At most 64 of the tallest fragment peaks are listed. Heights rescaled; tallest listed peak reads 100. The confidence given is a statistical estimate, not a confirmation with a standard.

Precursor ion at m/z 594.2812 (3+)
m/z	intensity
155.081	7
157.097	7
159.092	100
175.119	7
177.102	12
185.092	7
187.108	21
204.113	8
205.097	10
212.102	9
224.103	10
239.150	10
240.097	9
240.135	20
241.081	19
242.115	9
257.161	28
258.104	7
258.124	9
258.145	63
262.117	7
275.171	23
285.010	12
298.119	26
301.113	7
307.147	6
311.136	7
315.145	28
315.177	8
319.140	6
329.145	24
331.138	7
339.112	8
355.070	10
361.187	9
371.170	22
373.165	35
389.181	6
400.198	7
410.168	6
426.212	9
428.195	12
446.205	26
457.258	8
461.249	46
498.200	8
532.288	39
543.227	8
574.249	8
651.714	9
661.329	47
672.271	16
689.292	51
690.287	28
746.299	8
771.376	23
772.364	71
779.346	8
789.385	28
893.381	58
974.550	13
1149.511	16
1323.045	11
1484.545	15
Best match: FGPSGFNADVQEAWQK - confident, 99%
Precursor mass error: +0.1 ppm | Intensity explained: 69% | Bond coverage: 9 of 15 | Observed mass: 1779.822 Da
Marked peaks: imm. W 159.092, y6-NH3 772.364, y2-NH3 258.145, b9 893.381, b7-H2O 689.292, y5 661.329, y3 461.249, y4 532.288, WQ internal 315.145, b7-NH3 690.287, y2-H2O 257.161, y6 789.385, b5 446.205, QEA internal 329.145, y6-H2O 771.376, y2 275.171, b4-H2O 371.170, b5-H2O 428.195, a2 177.102, b2 205.097, GPS-H2O internal 224.103, a4 361.187, AW internal 258.124, GPS internal 242.115, FN internal 262.117, PS internal 185.092, QEA-H2O internal 311.136, GP internal 155.081, NAD internal 301.113, PS-CO internal 157.097, GFN internal 319.140, b4 389.181

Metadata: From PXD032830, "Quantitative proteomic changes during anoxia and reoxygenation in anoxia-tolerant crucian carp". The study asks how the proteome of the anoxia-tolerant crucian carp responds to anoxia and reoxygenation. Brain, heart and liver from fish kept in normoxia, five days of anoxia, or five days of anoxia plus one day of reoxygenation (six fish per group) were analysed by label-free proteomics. Sample details: organism: Carassius carassius. The digesting enzyme was trypsin. Data acquired on Q Exactive.